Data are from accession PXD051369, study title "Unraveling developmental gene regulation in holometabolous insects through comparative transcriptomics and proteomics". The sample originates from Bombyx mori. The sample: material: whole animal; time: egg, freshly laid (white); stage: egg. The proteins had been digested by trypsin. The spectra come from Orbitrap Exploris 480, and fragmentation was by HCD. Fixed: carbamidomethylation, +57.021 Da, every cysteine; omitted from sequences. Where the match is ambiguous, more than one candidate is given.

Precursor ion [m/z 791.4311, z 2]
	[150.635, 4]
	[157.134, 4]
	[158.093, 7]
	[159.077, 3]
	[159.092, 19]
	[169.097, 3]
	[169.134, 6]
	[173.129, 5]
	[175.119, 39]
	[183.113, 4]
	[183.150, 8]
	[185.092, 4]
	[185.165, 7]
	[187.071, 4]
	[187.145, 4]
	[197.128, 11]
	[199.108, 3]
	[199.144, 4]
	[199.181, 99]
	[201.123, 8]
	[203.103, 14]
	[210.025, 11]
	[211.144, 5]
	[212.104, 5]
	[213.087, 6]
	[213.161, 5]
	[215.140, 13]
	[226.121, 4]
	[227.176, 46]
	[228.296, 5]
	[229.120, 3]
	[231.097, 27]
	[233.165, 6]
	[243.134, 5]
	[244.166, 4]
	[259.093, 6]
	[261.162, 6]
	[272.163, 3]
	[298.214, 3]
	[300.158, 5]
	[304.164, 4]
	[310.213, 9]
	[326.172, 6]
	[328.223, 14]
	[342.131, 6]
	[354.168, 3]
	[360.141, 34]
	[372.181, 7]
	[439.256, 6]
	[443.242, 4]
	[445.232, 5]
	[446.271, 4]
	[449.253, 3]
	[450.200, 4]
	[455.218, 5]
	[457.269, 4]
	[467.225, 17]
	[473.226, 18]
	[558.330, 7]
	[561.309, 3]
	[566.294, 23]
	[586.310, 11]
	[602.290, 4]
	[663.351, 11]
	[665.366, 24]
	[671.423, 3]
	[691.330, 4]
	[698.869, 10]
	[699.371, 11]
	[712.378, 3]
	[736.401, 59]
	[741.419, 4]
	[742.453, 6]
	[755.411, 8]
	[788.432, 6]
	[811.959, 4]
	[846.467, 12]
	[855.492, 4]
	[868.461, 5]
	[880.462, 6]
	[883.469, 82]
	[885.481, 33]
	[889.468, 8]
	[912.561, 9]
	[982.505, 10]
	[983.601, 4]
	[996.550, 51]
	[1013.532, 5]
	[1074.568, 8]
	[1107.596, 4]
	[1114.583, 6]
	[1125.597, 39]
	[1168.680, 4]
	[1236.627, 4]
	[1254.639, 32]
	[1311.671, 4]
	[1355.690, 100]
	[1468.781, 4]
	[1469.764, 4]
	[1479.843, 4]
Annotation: 175.119 -> y1 +R, 304.164 -> y2 +E, 467.225 -> y3 +Y, 566.294 -> y4 +V, 665.366 -> y5 +V, 736.401 -> y6 +A, 883.469 -> y7 +F, 996.550 -> y8 +L, 1125.597 -> y9 +E, 1254.639 -> y10 +E, 1355.690 -> y11 +T, 1468.781 -> y12 +I, 227.176 -> b2 +II, 328.223 -> b3 +T, 457.269 -> b4 +E, 586.310 -> b5 +E, 846.467 -> b7 +LF, 158.093 -> y1-NH3, 450.200 -> y3-NH3, 1107.596 -> y9-H2O, 1236.627 -> y10-H2O, 310.213 -> b3-H2O, 439.256 -> b4-H2O, 199.181 -> a2, 187.145 -> IT-CO internal, 197.128 -> IT-H2O internal, 199.144 -> VV internal, 203.103 -> TE-CO internal, 213.087 -> TE-H2O internal, 215.140 -> IT internal, 231.097 -> TE internal, 233.165 -> LF-CO internal, 243.134 -> EL internal, 259.093 -> EE internal, 261.162 -> LF internal, 342.131 -> TEE-H2O internal, 354.168 -> EEL-H2O internal, 360.141 -> TEE internal, 372.181 -> EEL internal, 473.226 -> ITEE internal
Likeliest peptide: IITEELFAVVYER
Confidence: 99%
PTMs: none | Molecular formula: C74H116N16O22 | Monoisotopic mass: 1580.8450 Da | Error: +1.7 ppm